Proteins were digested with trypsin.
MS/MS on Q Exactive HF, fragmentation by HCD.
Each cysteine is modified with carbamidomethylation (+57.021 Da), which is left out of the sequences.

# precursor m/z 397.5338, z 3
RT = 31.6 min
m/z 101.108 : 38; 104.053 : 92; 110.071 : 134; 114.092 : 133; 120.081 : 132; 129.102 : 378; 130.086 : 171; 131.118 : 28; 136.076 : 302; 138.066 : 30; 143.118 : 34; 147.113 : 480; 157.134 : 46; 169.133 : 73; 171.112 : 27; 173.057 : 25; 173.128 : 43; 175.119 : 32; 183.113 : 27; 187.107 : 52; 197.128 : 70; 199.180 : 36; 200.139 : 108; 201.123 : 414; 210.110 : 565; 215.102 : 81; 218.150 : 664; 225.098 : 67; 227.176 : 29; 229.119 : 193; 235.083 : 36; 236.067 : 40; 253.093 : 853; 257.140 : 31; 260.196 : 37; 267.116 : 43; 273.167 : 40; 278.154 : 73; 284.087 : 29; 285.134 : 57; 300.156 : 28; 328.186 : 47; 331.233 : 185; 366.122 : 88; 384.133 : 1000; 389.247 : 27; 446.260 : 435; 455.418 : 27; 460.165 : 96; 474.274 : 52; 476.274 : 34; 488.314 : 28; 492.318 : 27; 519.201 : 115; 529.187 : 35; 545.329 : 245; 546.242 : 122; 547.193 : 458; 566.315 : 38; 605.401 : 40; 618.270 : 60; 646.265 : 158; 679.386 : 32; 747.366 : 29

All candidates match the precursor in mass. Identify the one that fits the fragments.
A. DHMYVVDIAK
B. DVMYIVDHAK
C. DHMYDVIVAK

Option A.

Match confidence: 99%
Annotated peaks:
147.113  y1
218.150  y2
331.233  y3
446.260  y4
545.329  y5
273.167  y5²⁺
253.093  b2
384.133  b3
547.193  b4
646.265  b5
129.102  y1-H2O
130.086  y1-NH3
200.139  y2-H2O
201.123  y2-NH3
235.083  b2-H2O
366.122  b3-H2O
529.187  b4-H2O
225.098  a2
519.201  a4
618.270  a5
187.107  int VD-CO
215.102  int VD
229.119  int DI
300.156  int DIA
328.186  int VDI
101.108  Imm-K
104.053  Imm-M
110.071  Imm-H
136.076  Imm-Y